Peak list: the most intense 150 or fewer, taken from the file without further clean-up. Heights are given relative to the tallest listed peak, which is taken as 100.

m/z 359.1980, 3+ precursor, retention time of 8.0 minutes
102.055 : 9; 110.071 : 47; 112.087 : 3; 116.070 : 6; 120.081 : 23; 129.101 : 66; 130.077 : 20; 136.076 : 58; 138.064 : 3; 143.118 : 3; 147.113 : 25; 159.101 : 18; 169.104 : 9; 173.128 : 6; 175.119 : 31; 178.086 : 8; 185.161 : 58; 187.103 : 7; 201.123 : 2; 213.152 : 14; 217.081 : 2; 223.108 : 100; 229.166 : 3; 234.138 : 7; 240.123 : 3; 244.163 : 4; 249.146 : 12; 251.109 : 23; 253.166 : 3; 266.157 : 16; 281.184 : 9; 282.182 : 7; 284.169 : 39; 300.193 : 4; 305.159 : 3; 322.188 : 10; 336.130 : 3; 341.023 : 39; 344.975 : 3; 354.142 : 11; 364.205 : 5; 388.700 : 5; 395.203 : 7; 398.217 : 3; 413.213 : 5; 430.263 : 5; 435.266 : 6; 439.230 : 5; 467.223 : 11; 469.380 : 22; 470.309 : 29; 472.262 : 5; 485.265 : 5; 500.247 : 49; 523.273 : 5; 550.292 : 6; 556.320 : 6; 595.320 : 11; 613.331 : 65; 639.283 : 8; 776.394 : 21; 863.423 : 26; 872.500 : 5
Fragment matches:
102.055,Imm-E
110.071,Imm-H
129.101,y(1)-H2O
136.076,Imm-Y
147.113,y(1)
173.128,internal-LS-CO
185.161,a(2)
201.123,internal-LS
217.081,internal-SE
282.182,b(3)-H2O
284.169,y(2)
300.193,b(3)
336.130,internal-SEH-H2O
354.142,internal-SEH
388.700,y(6)(2+)
395.203,y(3)-H2O
413.213,y(3)
467.223,internal-LSEH
500.247,y(4)
595.320,y(5)-H2O
613.331,y(5)
776.394,y(6)
863.423,y(7)
Candidates:
- LVSYLSEHK (confidence 99%)
Modified residues: none | Elemental formula: C49H78N12O15 | Calculated mass: 1074.5710 Da | Error: +1.1 ppm | Explained intensity: 52% | Cleavages seen: 7 of 8 | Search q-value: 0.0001

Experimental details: The proteins had been digested by trypsin.